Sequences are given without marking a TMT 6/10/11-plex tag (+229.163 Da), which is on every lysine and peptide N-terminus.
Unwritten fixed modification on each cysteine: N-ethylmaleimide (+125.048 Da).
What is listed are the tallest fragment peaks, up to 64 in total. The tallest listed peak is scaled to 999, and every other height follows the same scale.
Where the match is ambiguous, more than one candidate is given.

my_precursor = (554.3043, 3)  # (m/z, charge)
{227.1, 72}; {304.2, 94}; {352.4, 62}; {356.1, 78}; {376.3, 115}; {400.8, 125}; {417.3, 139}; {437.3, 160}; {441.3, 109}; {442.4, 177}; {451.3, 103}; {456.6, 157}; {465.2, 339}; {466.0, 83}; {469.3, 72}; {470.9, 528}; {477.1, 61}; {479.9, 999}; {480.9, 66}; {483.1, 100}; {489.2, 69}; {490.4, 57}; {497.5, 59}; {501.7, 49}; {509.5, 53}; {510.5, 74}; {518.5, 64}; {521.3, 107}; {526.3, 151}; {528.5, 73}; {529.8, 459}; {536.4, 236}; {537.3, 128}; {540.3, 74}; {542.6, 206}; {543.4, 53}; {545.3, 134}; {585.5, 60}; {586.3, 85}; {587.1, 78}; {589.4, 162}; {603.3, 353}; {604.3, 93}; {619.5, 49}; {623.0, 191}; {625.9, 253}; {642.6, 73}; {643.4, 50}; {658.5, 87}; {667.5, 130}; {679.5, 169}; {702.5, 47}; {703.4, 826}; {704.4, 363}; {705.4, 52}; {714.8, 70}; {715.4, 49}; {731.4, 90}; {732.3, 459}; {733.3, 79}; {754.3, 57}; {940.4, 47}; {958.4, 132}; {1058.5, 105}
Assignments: [(479.9, "y7^2+"), (703.4, "b4"), (470.9, "y7-18^2+"), (732.3, "y5"), (529.8, "b7^2+"), (704.4, "b4 M+1"), (603.3, "y4"), (465.2, "b6^2+"), (623.0, "b8^2+"), (442.4, "b2"), (679.5, "b9^2+"), (589.4, "b3"), (417.3, "y3"), (958.4, "y7"), (400.8, "b5^2+"), (1058.5, "b7"), (304.2, "y2"), (604.3, "y4 M+1"), (586.3, "y4-17"), (733.3, "y5 M+1"), (940.4, "y7-18")]
Peptide: IVFNPEEWIER (prob. 0.99)
Molecular formula: C75[13C]4H118N17[15N]O21
Error: +5.2 ppm
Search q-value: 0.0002
Protein: Protein O-mannosyl-transferase TMEM260 (Tmem260, Q8BMD6)
Position in protein: 548-558
Organism: Mus musculus
Neutral mass: 1659.891 Da
Order taken from the database: I1-V2, E10-R11

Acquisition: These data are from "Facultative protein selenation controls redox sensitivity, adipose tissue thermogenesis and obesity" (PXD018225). This sample is of Mus musculus origin. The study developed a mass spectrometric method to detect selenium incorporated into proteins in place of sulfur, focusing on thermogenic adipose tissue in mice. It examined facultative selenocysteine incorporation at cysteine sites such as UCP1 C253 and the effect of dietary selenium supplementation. Proteolysis: trypsin. For these measurements the instrument was LTQ Orbitrap Velos and fragmentation was done by CID. MS2 resolution: low (0.5 m/z tolerance).